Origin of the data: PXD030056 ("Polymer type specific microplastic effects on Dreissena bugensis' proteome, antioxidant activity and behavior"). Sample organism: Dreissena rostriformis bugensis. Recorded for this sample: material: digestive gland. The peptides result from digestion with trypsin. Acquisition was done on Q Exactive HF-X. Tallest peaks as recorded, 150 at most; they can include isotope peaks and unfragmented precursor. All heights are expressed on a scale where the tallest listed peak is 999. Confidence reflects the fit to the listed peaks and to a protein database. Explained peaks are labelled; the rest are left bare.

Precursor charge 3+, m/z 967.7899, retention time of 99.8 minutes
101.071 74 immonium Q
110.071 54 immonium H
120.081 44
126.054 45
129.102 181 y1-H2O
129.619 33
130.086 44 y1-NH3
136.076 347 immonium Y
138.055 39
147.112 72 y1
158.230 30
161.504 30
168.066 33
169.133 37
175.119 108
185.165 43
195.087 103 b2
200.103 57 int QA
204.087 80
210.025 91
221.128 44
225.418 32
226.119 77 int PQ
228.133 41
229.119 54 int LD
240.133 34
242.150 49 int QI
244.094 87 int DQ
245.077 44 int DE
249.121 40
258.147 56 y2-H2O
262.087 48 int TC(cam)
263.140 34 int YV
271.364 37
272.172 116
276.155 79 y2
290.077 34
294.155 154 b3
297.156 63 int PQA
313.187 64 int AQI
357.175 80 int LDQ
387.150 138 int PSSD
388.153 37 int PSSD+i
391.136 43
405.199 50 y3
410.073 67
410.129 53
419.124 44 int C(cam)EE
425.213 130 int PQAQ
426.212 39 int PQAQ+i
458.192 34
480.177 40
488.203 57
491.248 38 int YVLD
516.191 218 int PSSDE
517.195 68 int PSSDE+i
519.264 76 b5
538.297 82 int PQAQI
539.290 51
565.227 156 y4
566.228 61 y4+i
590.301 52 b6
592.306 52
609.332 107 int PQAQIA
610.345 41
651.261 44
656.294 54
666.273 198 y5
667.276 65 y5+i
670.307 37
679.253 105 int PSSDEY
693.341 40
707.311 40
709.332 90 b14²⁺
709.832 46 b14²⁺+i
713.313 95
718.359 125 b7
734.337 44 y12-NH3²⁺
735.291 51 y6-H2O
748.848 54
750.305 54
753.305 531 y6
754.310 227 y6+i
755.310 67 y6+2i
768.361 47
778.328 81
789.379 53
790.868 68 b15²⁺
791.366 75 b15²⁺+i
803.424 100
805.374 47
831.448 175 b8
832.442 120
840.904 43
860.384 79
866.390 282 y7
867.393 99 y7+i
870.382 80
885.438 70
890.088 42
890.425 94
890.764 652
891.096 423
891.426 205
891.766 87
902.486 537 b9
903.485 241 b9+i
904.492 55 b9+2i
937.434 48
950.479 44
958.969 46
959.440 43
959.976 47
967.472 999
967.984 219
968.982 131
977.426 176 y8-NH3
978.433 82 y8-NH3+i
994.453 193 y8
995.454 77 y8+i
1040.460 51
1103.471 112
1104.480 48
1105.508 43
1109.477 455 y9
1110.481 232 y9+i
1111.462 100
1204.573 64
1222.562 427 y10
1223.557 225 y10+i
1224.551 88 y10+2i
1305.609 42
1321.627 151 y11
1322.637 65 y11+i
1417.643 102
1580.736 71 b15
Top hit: GHVPQAQIAPSSDEYVLDQLSTC(cam)EEK, secure
Modified residues: carbamidomethylation on C23 | Formula: C123H193N33O46S | Theoretical neutral mass: 2900.3498 Da | Mass error: -0.7 ppm | Explained intensity: 58% | Cleavages seen: 19 of 25 | Protein: ODAD1 central coiled coil region domain-containing protein (DPMN_147590, A0A9D4J0R9) | Location: 428-453 | Residues the ladder does not order: G1-H2, P4-Q5, P10-E14